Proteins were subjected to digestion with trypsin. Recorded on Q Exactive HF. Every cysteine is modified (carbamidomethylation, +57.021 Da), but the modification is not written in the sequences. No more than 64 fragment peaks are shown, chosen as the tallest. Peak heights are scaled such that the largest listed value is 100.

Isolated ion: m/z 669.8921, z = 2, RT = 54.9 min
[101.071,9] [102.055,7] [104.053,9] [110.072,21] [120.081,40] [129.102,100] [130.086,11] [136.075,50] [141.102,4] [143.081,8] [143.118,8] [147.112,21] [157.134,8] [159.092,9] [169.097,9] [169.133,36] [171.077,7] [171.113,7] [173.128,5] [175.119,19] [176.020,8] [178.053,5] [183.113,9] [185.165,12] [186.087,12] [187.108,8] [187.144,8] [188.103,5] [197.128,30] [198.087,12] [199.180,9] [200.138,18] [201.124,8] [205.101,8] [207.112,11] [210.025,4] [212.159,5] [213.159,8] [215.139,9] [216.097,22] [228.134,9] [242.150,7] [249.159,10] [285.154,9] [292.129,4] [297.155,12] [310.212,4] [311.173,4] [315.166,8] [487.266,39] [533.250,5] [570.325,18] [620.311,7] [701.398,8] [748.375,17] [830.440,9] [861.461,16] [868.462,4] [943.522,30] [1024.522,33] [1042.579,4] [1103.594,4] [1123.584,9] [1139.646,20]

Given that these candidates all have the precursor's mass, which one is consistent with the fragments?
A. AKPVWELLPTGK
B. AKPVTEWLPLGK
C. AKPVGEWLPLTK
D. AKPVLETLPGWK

Answer D: AKPVLETLPGWK. Matched fragment ions of the b and y series: 6 for A, 6 for B, 6 for C and 8 for D.

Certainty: firm
Peak annotations: y1 = 147.11; y4 = 487.27; y6 = 701.40; y7 = 830.44; y8 = 943.52; y10 = 1139.65; y10++ = 570.33; b2 = 200.14; y1-H2O = 129.10; y1-NH3 = 130.09; b2-NH3 = 183.11; internal PVL = 310.21; imm. E = 102.06; imm. W = 159.09